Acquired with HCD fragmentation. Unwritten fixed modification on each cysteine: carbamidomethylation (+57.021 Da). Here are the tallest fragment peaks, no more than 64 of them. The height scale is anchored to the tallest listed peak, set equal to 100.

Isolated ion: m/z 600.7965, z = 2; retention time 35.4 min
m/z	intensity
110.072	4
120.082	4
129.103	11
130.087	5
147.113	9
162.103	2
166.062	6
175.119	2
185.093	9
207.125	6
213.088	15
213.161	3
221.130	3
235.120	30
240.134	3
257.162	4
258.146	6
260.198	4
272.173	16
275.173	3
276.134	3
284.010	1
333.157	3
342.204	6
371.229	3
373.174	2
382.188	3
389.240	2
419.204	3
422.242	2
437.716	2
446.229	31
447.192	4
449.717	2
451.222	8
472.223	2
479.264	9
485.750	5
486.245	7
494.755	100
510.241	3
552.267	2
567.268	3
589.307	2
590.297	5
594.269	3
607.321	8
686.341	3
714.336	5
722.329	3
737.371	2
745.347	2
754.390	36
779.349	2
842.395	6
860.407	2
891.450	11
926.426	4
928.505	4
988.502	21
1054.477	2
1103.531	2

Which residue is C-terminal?
Lysine (K).

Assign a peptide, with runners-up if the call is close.
PDPHFQGFQK (very strong)

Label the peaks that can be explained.
147.113 [y(1)]; 275.173 [y(2)]; 422.242 [y(3)]; 479.264 [y(4)]; 607.321 [y(5)]; 754.390 [y(6)]; 891.450 [y(7)]; 446.229 [y(7)^2]; 988.502 [y(8)]; 494.755 [y(8)^2]; 1103.531 [y(9)]; 552.267 [y(9)^2]; 213.088 [b(2)]; 594.269 [b(5)]; 722.329 [b(6)]; 779.349 [b(7)]; 926.426 [b(8)]; 1054.477 [b(9)]; 129.103 [y(1)-H2O]; 130.087 [y(1)-NH3]; 257.162 [y(2)-H2O]; 258.146 [y(2)-NH3]; 590.297 [y(5)-NH3]; 737.371 [y(6)-NH3]; 437.716 [y(7)-NH3^2]; 486.245 [y(8)-NH3^2]; 185.093 [a(2)]; 207.125 [PH-CO internal]; 235.120 [PH internal]; 276.134 [FQ internal]; 333.157 [FQG internal]; 382.188 [PHF internal]; 567.268 [PHFQG internal]; 714.336 [PHFQGF internal]; 110.072 [imm(H)]; 120.082 [imm(F)]